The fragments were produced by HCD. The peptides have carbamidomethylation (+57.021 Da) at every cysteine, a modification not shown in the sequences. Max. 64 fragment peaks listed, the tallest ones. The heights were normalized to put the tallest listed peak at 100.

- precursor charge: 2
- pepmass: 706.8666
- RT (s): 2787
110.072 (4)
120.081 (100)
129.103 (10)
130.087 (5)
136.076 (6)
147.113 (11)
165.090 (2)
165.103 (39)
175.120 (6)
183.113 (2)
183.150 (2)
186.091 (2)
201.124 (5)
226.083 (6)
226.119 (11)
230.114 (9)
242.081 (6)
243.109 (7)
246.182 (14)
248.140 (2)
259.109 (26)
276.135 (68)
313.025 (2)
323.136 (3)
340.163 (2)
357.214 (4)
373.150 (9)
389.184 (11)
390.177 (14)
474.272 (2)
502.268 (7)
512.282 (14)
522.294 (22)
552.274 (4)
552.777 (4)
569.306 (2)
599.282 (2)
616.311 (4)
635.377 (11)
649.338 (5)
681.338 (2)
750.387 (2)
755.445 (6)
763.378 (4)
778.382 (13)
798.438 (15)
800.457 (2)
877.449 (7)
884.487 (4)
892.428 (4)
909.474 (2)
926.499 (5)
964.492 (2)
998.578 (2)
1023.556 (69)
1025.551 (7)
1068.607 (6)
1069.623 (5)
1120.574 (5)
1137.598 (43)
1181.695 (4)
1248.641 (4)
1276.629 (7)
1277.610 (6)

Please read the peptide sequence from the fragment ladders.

Precursor at m/z 706.8666 and 2+, hence neutral mass 1411.719 Da.

Take water plus a proton (19.018) as the start and read the y series from the C-terminus:
y1 147.113: +128.095 = K
y2 246.182: +99.069 = V
y4 522.294: +276.112 = a gap consistent with E + F
y5 635.377: +113.083 = L/I
y6 798.438: +163.061 = Y
y7 926.499: +128.061 = Q
y8 1023.556: +97.057 = P
y9 1137.598: +114.042 = N
Delta (MH+ - last y): 275.13 = a gap consistent with F + Q, or K + M(+15.99)

b series, read from the N-terminus, starting from a proton (1.007):
b2 276.135: +275.128 = a gap consistent with F + Q, or K + M(+15.99)
b3 390.177: +114.042 = N

What the steps support is [275.128]NPQYL[276.112]VK; they leave the rest open. I and L are not distinguished.

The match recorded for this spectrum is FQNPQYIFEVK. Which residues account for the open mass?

275.128 = FQ (calculated 275.127)
276.112 = FE (calculated 276.111)
The peptide's calculated mass is 1411.714 Da.

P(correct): 99%
Fragment ions:
147.113	y1
246.182	y2
522.294	y4
635.377	y5
798.438	y6
926.499	y7
1023.556	y8
512.282	y8²⁺
1137.598	y9
569.306	y9²⁺
276.135	b2
390.177	b3
129.103	y1-H2O
130.087	y1-NH3
357.214	y3-H2O
909.474	y7-NH3
1120.574	y9-NH3
1248.641	y10-NH3
259.109	b2-NH3
373.150	b3-NH3
248.140	a2
226.119	internal PQ
243.109	internal QN
340.163	internal QNP
389.184	internal PQY
502.268	internal PQYI
649.338	internal PQYIF
778.382	internal PQYIFE
120.081	F immonium
136.076	Y immonium